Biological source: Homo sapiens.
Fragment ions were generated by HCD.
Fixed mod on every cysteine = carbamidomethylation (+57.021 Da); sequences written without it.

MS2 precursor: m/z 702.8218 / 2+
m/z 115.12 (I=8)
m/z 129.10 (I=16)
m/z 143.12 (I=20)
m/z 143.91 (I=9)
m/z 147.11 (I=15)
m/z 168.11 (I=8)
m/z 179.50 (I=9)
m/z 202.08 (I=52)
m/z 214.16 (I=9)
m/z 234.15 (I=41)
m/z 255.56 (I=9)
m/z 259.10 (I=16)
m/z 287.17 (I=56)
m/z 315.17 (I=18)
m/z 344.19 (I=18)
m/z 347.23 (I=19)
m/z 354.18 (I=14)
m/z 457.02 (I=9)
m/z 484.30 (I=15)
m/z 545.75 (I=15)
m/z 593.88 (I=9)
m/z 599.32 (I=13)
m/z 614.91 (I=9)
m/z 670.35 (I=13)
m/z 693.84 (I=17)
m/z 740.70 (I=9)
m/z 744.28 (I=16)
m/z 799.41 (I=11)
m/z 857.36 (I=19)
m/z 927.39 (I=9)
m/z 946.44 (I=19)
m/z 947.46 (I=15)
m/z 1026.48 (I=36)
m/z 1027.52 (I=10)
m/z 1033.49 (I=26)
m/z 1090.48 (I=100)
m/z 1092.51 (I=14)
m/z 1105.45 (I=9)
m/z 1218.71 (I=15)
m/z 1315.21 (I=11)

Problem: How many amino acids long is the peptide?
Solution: It contains 14 residues.

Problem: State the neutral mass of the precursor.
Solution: The expression (m/z − 1.00728) × 2 evaluates to 1403.629 Da.

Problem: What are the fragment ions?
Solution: {"147.11": "y1 +K", "234.15": "y2 +S", "347.23": "y3 +I", "484.30": "y4 +H", "599.32": "y5 +D", "670.35": "y6 +A", "799.41": "y7 +E", "946.44": "y8 +M(ox)", "1090.48": "y10 +GS", "545.75": "y10++", "202.08": "b3 +SGG", "315.17": "b4 +I", "129.10": "y1-H2O", "1026.48": "y10-CH4SO", "354.18": "b5-H2O", "287.17": "a4"}

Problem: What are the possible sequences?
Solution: SGGIGSM(ox)EADHISK (prob. 0.99)

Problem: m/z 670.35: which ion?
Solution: m/z 670.35 represents y6, namely the last 6 residues (ADHISK), charge 1+.

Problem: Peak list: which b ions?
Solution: b3 and b4.